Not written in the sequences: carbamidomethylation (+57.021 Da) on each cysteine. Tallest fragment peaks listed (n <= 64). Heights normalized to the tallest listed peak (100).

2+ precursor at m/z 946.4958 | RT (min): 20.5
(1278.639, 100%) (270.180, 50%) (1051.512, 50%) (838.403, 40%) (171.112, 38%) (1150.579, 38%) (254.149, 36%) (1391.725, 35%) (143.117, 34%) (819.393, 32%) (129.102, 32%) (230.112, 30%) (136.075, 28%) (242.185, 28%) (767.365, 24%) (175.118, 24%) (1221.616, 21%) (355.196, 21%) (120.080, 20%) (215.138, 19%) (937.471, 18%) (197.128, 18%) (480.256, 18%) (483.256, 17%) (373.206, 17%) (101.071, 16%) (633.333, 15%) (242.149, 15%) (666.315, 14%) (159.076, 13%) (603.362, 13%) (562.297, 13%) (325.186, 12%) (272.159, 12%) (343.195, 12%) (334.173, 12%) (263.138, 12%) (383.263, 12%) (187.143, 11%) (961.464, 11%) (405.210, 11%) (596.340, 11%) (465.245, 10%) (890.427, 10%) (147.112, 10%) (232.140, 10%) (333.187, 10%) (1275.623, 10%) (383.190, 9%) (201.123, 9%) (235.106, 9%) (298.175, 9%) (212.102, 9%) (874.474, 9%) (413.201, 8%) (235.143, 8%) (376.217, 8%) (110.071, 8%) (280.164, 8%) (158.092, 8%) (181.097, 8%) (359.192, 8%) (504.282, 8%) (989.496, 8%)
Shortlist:
1) GTLTQLGAVNVATGEFTGR, 0.99
Modifications: none
Theoretical neutral mass: 1890.9799 Da
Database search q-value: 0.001
Fragment assignments: {"101.07": "immonium Q", "120.08": "immonium F", "143.12": "internal LG-CO", "158.09": "y1-NH3", "159.08": "b2", "171.11": "internal LG", "175.12": "y1", "187.14": "internal TL-CO", "197.13": "internal TL-H2O", "212.10": "internal TQ-H2O", "215.14": "internal TL", "230.11": "internal TQ", "232.14": "y2", "242.15": "internal QL", "254.15": "b3-H2O", "272.16": "b3", "325.19": "internal LTQ-H2O", "333.19": "y3", "343.20": "internal LTQ", "355.20": "b4-H2O", "373.21": "b4", "480.26": "y4", "483.26": "b5-H2O", "596.34": "b6-H2O", "666.32": "y6", "767.37": "y7", "838.40": "y8", "937.47": "y9", "1051.51": "y10", "1150.58": "y11", "1221.62": "y12", "1278.64": "y13", "1391.73": "y14"}

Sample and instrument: For digestion, trypsin was used. The spectra come from Q Exactive HF, and fragmentation was by HCD.